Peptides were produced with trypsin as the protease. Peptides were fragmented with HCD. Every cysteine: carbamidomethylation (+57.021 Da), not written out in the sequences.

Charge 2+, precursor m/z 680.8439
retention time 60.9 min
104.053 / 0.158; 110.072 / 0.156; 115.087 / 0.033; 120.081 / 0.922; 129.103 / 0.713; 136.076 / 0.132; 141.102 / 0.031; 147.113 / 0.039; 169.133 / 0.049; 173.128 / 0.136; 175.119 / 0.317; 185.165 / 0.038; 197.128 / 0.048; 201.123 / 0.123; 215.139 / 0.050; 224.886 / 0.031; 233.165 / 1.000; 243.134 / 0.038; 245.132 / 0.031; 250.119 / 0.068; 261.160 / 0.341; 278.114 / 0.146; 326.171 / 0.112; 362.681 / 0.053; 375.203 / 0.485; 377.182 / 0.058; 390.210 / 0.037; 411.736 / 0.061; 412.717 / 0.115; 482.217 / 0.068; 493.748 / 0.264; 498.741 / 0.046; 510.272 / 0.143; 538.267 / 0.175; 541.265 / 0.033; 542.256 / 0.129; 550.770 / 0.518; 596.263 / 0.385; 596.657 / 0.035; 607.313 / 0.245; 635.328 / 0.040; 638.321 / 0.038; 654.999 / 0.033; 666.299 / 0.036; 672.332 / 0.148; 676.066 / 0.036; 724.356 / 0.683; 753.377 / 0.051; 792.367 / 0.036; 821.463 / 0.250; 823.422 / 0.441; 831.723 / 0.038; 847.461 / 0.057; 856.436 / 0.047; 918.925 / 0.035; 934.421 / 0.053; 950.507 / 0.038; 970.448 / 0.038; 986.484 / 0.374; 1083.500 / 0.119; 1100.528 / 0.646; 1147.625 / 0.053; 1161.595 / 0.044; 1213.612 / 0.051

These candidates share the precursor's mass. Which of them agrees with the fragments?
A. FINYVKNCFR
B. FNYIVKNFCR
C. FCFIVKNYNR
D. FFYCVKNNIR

A; FINYVKNCFR.

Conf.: confident
Ions assigned: F immonium = 120.081; Y immonium = 136.076; y1 = 175.119; a2 = 233.165; internal NY-CO = 250.119; b2 = 261.160; internal NY = 278.114; y5++ = 362.681; b3 = 375.203; internal NYV = 377.182; y3 = 482.217; y7++ = 493.748; a4 = 510.272; b4 = 538.267; y8-NH3++ = 542.256; y8++ = 550.770; y4 = 596.263; y9++ = 607.313; precursor-NH3++ = 672.332; y5 = 724.356; y6 = 823.422; y7 = 986.484; y8-NH3 = 1083.500; y8 = 1100.528; y9 = 1213.612